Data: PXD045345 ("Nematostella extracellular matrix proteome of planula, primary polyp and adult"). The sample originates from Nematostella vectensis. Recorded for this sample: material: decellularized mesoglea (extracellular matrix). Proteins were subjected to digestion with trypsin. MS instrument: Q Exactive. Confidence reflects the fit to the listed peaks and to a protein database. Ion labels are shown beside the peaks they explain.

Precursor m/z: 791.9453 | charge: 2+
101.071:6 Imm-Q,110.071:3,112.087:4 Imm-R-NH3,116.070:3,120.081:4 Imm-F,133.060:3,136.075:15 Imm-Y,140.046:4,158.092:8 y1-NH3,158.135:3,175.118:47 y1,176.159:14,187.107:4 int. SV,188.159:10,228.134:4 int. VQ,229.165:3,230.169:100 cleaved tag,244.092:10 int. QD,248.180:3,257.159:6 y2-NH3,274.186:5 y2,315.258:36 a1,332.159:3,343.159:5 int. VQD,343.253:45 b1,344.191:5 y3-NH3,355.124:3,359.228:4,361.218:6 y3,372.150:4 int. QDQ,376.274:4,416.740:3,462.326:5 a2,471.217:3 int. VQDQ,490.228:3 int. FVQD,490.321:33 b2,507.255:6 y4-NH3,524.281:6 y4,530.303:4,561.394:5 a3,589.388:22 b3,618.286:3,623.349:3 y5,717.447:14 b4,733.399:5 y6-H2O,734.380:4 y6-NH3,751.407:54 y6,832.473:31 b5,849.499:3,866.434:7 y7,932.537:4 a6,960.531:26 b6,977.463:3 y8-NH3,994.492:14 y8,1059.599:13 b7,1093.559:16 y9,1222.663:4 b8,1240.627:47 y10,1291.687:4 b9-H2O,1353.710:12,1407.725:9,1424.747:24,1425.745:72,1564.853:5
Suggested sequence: [TMT6plex]-IFVQDQVYSVR
Match confidence: 99%
Elemental formula: C70[13C]4H116N17[15N]O20
Error: +2.7 ppm
Backbone bonds with an ion: 10 of 10
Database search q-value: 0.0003
Neutral mass: 1581.876 Da
Order not fixed by the main ion series: none